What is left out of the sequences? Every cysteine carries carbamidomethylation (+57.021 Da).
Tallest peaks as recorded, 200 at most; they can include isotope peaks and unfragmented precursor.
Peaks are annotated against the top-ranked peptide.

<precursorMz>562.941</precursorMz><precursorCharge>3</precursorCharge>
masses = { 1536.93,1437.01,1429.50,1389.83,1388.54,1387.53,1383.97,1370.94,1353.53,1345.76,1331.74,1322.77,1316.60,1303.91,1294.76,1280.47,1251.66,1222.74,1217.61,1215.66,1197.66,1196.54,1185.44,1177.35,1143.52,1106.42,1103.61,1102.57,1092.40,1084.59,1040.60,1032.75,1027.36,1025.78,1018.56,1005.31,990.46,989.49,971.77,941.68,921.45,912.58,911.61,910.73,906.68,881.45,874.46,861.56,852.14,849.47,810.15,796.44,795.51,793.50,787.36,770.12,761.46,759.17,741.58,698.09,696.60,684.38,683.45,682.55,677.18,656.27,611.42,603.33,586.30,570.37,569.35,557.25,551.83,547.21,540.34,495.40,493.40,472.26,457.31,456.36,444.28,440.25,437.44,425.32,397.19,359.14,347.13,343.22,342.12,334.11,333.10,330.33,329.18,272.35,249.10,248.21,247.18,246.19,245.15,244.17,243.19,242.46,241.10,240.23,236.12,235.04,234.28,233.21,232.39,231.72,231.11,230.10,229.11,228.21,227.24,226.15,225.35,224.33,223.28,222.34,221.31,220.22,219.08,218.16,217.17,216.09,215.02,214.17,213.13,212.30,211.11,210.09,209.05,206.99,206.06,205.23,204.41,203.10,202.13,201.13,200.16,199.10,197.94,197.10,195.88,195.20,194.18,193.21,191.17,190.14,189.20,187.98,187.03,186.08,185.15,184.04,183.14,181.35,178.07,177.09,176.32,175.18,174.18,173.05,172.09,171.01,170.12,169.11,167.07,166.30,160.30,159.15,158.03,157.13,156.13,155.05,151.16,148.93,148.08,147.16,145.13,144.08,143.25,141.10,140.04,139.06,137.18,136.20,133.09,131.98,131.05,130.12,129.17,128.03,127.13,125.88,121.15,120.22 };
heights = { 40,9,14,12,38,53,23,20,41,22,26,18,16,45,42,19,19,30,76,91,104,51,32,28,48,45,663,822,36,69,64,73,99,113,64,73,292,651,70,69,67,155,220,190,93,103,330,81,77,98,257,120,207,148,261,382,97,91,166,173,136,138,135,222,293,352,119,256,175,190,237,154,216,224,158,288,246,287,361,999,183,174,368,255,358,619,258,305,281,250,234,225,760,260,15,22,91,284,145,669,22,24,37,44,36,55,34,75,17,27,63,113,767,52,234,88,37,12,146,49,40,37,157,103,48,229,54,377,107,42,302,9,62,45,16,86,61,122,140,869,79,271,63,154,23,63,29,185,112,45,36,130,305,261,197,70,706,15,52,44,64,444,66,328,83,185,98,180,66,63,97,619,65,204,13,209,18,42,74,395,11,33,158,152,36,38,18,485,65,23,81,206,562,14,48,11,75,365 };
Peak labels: 147.16 (y1) | 493.40 (y4) | 656.27 (y5) | 874.46 (y7) | 989.49 (y8) | 495.40 (y8(2+)) | 1102.57 (y9) | 551.83 (y9(2+)) | 1215.66 (y10) | 229.11 (b2) | 472.26 (b5) | 129.17 (y1-H2O) | 1084.59 (y9-H2O) | 1197.66 (y10-H2O) | 211.11 (b2-H2O) | 201.13 (a2) | 444.28 (a5 or y11(3+)) | 787.36 (y6 or y14(2+)) | 136.20 (imm(Y)) | 990.46 (y8 isotope) | 1103.61 (y9 isotope)
Ranked matches: {"LDAGDIIDSMYMSKK": "99%"}
Cleavages seen: 8 of 14; Observed mass: 1685.801 Da; Order not shown by the fragments: L1-D2, A3-D5, S9-M10, M12-K14

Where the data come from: Sample organism: Mycolicibacterium smegmatis. Sample details: material: whole cells; medium: Middlebrook 7H9; time: mid-exponential phase (OD600 0.8); genotype: wild type. The protease used was trypsin. Instrument = Orbitrap Fusion. Fragment masses are of low resolution, good to about 0.5 m/z.